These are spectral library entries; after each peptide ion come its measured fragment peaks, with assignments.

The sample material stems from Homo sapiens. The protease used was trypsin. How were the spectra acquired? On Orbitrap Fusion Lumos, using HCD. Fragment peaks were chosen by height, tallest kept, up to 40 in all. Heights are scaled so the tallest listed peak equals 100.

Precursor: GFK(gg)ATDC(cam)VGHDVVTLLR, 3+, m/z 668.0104
159.09	8	?
177.10	23	a2
178.21	15	?
178.22	23	?
199.18	33	?
275.21	22	?
429.23	9	b3-H2O
447.24	27	b3
505.29	10	y9++
580.98	15	?
599.98	21	y15+++
601.41	10	y5
628.28	9	?
630.00	14	?
635.34	7	?
649.00	11	y16+++
692.36	13	y12++
693.35	8	?
700.47	11	y6
742.88	46	y13++
769.39	16	y14-H2O++
771.36	7	?
771.71	7	?
772.03	11	?
778.40	100	y14++
779.89	8	?
808.39	10	?
808.72	24	?
811.39	7	?
815.50	18	y7
842.45	7	?
862.50	10	?
899.47	35	y15++
923.48	8	?
952.56	10	y8
1000.51	9	?
1009.57	38	y9
1075.48	8	?
1075.97	7	?
1108.64	7	y10
Match confidence: 0.99